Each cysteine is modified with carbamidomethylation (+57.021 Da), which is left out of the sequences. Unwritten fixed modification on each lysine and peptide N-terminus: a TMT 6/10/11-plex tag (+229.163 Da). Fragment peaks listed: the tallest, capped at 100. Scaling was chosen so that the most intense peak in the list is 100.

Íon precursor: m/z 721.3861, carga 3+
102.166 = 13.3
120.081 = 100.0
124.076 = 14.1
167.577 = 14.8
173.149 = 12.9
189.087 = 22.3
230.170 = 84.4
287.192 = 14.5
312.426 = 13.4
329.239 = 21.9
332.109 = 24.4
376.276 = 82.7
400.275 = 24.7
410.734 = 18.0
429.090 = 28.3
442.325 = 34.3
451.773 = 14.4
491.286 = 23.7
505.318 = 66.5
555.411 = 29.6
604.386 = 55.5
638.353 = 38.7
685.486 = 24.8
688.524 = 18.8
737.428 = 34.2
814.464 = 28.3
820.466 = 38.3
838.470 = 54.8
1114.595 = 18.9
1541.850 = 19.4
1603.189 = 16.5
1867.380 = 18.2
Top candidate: GFGFVTFESEDIVEK, probability 0.99
PTMs: only the fixed ones; Chemical formula: C95[13C]8H154N18[15N]2O30; Calculated mass: 2161.1349 Da; Observed mass: 2161.136 Da
Peak annotations: [(120.08, "F immonium"), (230.17, "whole tag"), (287.19, "b1"), (332.11, "SED internal"), (376.28, "y1"), (491.29, "b3"), (505.32, "y2"), (604.39, "y3"), (638.35, "b4"), (737.43, "b5"), (820.47, "b6-H2O"), (838.47, "b6"), (1114.60, "b8")]

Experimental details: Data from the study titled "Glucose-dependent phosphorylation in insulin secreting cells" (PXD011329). The biological source of the sample is Rattus norvegicus. The sample: strain: INS-1E; material: cell lysate; medium: Krebs-Ringer bicarbonate HEPES buffer; multiplexed conditions: high glucose 16.7 mM and low glucose 2.5 mM at 5, 30 and 60 min. Enzyme: trypsin. Spectra were acquired on LTQ Orbitrap Elite.